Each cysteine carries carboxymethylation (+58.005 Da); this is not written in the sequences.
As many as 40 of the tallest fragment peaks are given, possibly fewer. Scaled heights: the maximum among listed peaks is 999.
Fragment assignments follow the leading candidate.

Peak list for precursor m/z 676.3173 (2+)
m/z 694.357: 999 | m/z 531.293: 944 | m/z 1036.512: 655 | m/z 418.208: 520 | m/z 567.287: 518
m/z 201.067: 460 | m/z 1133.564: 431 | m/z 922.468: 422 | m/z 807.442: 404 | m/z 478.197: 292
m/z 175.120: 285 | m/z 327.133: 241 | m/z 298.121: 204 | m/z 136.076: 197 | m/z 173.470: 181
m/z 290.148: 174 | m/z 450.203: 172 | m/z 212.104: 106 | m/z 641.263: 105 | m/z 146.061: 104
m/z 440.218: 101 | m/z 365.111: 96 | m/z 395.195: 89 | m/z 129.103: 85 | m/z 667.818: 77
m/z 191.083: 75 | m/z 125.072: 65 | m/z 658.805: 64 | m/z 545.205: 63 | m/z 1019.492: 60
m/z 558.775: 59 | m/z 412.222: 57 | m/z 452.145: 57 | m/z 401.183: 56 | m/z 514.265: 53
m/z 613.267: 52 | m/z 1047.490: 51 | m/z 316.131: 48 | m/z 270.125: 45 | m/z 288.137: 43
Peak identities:
136.076,Y immonium
175.120,y1
191.083,a1
212.104,internal PN
288.137,a2
290.148,y2
298.121,b2-H2O
316.131,b2
327.133,internal PND
401.183,y3-NH3
418.208,y3
440.218,internal PNDL
514.265,y4-NH3
531.293,y4
545.205,b4
558.775,y9-NH3++
567.287,y9++
641.263,b5-NH3
694.357,y5
807.442,y6
922.468,y7
1019.492,y8-NH3
1036.512,y8
1133.564,y9
ID: W[Dioxidation]PNDLYLQDR (probable)
Formula: C60H86N16O20; Monoisotopic mass: 1350.6204 Da; Precursor mass error: -0.3 ppm; Share of listed intensity explained: 78%; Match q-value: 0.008; From protein: Bifunctional ligase/repressor BirA (birA, P06709); Neutral mass: 1350.620 Da; Residues the ladder does not order: none

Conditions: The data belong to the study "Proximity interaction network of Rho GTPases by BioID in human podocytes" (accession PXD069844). The material is from Homo sapiens. The sample: material: immortalized podocytes, streptavidin pulldown; treatment: BioID bait Cdc42; genotype: wild type. The protease used was trypsin. Acquisition instrument: Orbitrap Fusion.